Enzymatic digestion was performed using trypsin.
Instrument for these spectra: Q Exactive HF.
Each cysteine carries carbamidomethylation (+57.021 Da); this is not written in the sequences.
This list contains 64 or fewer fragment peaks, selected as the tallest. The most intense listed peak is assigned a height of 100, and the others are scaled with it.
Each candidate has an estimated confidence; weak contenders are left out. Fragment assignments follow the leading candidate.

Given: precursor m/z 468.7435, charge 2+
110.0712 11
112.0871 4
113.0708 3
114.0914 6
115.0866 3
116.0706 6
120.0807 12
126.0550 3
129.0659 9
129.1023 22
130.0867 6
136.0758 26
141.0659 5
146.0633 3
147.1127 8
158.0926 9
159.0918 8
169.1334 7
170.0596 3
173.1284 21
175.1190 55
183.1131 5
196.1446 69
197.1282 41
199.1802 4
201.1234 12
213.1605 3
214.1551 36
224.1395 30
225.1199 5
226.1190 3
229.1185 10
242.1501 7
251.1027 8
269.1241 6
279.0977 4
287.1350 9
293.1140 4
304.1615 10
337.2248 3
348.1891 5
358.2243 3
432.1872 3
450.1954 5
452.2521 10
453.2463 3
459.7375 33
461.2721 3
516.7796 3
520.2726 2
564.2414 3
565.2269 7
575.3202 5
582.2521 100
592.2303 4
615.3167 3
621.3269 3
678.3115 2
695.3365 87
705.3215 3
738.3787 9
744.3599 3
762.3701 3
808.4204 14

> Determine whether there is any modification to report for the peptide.
The answer is no.

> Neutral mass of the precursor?
The neutral mass is 935.472 Da, from (m/z − 1.00728) × 2.

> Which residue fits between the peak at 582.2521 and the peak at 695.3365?
The residue mass of leucine or isoleucine (L/I) is 113.0841, which matches the gap of 113.0844.

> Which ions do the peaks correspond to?
mz,ion
175.1190,y1 +R
304.1615,y2 +E
582.2521,y4 +DY
695.3365,y5 +I
808.4204,y6 +L
242.1501,b2 +QL
762.3701,b6
158.0926,y1-NH3
287.1350,y2-NH3
450.1954,y3-NH3
564.2414,y4-H2O
565.2269,y4-NH3
678.3115,y5-NH3
224.1395,b2-H2O
337.2248,b3-H2O
452.2521,b4-H2O
615.3167,b5-H2O
744.3599,b6-H2O
214.1551,a2
459.7375,precursor-H2O 2+
201.1234,internal-ID-CO
229.1185,internal-ID
251.1027,internal-DY-CO
279.0977,internal-DY
293.1140,internal-YE
112.0871,immonium R-NH3
136.0758,immonium Y

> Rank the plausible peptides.
#1 QLIDYER [99%]